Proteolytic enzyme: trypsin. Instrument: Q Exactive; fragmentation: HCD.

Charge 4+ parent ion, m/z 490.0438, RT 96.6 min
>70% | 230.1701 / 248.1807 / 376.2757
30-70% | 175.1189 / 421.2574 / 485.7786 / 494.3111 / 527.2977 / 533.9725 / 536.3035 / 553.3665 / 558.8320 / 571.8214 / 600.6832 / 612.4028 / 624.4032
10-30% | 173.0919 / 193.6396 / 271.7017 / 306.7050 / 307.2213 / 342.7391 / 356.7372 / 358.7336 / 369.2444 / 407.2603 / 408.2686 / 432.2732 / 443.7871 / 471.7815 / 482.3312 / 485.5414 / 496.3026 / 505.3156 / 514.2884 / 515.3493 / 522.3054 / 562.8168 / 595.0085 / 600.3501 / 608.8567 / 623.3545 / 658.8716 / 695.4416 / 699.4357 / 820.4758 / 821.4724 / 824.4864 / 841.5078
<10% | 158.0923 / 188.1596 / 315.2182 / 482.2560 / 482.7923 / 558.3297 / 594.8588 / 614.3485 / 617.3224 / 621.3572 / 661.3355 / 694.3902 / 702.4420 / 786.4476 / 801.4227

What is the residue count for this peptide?
The peptide is 14 residues long.

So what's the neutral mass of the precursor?
By the relation M = (m/z − 1.00728) × 4, M is 1956.146 Da.

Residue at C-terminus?
Residue: lysine (K).

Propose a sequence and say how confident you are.
(tmt)-RLAAAEETAVSPRK(tmt)
Match confidence: 99%

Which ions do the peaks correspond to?
intact tag = 230.1701; y1 = 376.2757; b8(2+) = 536.3035; b9(2+) = 571.8214; b8-18(2+) = 527.2977; b7(2+) = 485.7786; b3-17 = 553.3665; y8(2+) = 558.8320; b6(2+) = 421.2574; y7(2+) = 494.3111; b4-17 = 624.4032; y3-17 = 612.4028; y4-17 = 699.4357; y6(2+) = 443.7871; y9(2+) = 623.3545; b2-17 = 482.3312; y10(2+) = 658.8716; prec-18(4+) = 485.5414; b5-17 = 695.4416; b1(2+) = 193.6396; b5(2+) = 356.7372; b9-18(2+) = 562.8168; b6-17 = 824.4864; y5(2+) = 408.2686; y2-17 = 515.3493; y3-17(2+) = 306.7050; b6 = 841.5078; TA internal = 173.0919; y4(2+) = 358.7336; y9-18(2+) = 614.3485; b10(2+) = 621.3572; y11(2+) = 694.3902; y13(2+) = 786.4476; y3(2+) = 315.2182

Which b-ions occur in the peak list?
b1, b5, b6, b7, b8, b9 and b10.